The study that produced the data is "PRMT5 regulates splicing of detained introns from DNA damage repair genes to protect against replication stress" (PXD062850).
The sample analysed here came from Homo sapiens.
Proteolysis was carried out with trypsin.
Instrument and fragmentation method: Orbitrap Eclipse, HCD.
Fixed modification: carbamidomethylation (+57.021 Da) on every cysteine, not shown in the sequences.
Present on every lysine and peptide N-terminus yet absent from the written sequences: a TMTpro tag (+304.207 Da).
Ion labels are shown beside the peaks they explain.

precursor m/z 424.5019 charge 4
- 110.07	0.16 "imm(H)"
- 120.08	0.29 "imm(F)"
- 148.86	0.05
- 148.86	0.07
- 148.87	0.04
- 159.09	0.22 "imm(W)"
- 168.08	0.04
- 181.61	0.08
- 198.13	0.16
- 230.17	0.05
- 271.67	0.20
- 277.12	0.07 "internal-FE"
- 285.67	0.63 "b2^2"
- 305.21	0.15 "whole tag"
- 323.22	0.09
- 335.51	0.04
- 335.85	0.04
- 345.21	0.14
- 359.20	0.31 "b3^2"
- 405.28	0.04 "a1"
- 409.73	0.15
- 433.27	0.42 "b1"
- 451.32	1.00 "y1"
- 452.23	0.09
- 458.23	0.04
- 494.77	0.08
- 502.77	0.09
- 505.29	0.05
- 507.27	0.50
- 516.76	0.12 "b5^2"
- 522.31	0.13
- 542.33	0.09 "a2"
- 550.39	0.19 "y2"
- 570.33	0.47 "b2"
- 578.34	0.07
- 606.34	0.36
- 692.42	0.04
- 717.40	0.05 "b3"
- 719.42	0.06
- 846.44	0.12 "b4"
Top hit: QHFEWLVK
P(correct): 99%
Monoisotopic mass: 1693.9801 Da
Error: -0.9 ppm
Share of listed intensity explained: 62%
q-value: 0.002
Measured neutral mass: 1693.978 Da
Stretches of unproven order: none